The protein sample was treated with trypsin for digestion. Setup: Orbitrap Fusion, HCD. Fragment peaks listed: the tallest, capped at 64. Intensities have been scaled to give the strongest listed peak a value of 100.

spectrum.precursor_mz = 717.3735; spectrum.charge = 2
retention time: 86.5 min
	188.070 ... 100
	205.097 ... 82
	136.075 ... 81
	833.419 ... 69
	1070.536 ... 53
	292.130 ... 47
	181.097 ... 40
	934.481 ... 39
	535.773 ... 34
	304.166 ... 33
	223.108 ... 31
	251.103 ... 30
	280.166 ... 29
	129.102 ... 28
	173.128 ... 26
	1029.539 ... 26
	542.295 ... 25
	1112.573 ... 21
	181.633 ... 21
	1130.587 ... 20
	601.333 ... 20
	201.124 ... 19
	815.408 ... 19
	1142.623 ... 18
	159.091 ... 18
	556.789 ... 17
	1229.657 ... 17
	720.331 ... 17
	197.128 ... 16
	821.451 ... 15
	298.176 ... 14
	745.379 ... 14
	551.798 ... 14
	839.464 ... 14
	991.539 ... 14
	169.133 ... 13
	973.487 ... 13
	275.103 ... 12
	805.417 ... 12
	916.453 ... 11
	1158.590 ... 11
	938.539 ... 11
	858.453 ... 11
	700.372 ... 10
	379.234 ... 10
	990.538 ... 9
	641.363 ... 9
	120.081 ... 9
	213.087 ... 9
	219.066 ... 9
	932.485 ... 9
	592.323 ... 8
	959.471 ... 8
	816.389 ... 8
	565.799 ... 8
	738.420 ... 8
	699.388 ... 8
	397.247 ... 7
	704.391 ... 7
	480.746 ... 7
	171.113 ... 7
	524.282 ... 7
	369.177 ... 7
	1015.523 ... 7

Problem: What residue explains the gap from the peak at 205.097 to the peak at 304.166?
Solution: They sit 99.069 apart, and that matches valine (V) (residue mass 99.068).

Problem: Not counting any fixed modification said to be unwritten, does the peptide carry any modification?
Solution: No, there is none to report.

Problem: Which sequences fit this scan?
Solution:
1) YQGQDKLPVTVW (confidence 99%)

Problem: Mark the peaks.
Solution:
y1 205.097
imm(Y) 136.075
b7 833.419
b2 292.130
y2 304.166
internal PVT-H2O 280.166
b9 1029.539
b10-H2O 1112.573
b10 1130.587
y5 601.333
b7-H2O 815.408
y10 1142.623
imm(W) 159.091
b10-H2O++ 556.789
b11 1229.657
b6 720.331
internal PVT 298.176
b2-NH3 275.103
a7 805.417
b7-NH3 816.389
b10++ 565.799
internal PVTV 397.247

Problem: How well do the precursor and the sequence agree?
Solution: We calculate m/z 717.3748, so the error is -1.8 ppm.

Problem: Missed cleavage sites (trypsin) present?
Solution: Missed cleavages: 1; C-terminal to K6.

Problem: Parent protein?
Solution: T26J12.6 protein (T26J12.6, O49300), residues 263 to 274; the same sequence is also encoded elsewhere (other genes: 6).